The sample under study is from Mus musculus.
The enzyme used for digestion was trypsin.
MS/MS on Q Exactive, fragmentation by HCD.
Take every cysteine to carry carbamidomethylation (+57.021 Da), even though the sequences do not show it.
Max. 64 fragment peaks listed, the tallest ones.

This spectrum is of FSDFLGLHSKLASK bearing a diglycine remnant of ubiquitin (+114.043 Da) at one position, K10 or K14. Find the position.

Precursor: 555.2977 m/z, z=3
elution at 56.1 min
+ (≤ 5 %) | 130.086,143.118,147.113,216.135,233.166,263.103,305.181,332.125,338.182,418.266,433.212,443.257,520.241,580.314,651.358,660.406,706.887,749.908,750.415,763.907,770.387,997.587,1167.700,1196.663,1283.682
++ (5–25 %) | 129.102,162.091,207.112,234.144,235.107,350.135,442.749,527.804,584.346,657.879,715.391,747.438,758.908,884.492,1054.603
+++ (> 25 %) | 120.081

y1+ at 147.113, y2+ at 234.144 and y3+ at 305.181: consistent with K10, not with K14. The residue carrying it is K10: FSDFLGLHSK(gg)LASK.

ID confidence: 0.99
Fragment ions: 147.113 y1+, 234.144 y2+, 305.181 y3+, 418.266 y4+, 660.406 y5+, 747.438 y6+, 884.492 y7+, 442.749 y7++, 997.587 y8+, 1054.603 y9+, 527.804 y9++, 1167.700 y10+, 584.346 y10++, 657.879 y11++, 715.391 y12++, 758.908 y13++, 235.107 b2+, 350.135 b3+, 129.102 y1-H2O+, 130.086 y1-NH3+, 216.135 y2-H2O+, 706.887 y12-NH3++, 749.908 y13-H2O++, 332.125 b3-H2O+, 207.112 a2+, 263.103 internal-DF, 338.182 internal-LHS, 120.081 imm F, 750.415 y13-H2O++ isotope